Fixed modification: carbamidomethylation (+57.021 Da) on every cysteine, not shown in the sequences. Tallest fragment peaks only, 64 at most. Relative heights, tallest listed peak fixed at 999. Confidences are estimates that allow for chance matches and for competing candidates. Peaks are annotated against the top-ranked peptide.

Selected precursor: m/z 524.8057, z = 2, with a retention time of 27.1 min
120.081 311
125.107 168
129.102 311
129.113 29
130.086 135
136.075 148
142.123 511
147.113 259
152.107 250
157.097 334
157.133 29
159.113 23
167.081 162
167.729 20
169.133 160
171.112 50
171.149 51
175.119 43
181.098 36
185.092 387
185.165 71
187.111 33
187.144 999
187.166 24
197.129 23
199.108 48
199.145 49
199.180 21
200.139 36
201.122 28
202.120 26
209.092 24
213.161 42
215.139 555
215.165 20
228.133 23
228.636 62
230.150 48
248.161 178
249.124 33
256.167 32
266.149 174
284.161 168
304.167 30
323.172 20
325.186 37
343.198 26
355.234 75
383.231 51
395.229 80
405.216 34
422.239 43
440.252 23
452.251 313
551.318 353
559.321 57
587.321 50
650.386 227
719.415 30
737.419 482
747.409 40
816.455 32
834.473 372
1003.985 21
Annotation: 147.113 (y1+ +K), 248.161 (y2+ +T), 395.229 (y3+ +F), 452.251 (y4+ +G), 551.318 (y5+ +V), 650.386 (y6+ +V), 737.419 (y7+ +S), 834.473 (y8+ +P), 215.139 (b2+ +LT), 129.102 (y1-H2O+), 130.086 (y1-NH3+), 230.150 (y2-H2O+), 719.415 (y7-H2O+), 816.455 (y8-H2O+), 197.129 (b2-H2O+), 187.144 (a2+), 157.097 (int(VG)), 167.081 (int(PS-H2O)), 171.112 (int(TP-CO)), 171.149 (int(VV-CO)), 181.098 (int(TP-H2O)), 185.092 (int(PS)), 199.108 (int(TP)), 199.145 (int(VV)), 249.124 (int(FT)), 256.167 (int(VVG)), 266.149 (int(PSV-H2O)), 284.161 (int(PSV)), 304.167 (int(VGF)), 343.198 (int(SVVG)), 383.231 (int(PSVV)), 405.216 (int(VGFT)), 440.252 (int(PSVVG)), 587.321 (int(PSVVGF)), 120.081 (imm F)
ID: LTPSVVGFTK - 0.99
Mods: none | Formula: C49H81N11O14 | Calculated mass: 1047.5964 Da | Precursor mass error: +0.4 ppm | Matched intensity: 76% | Measured neutral mass: 1047.597 Da

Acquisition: Digest: trypsin. Which instrument and fragmentation? Q Exactive HF and HCD.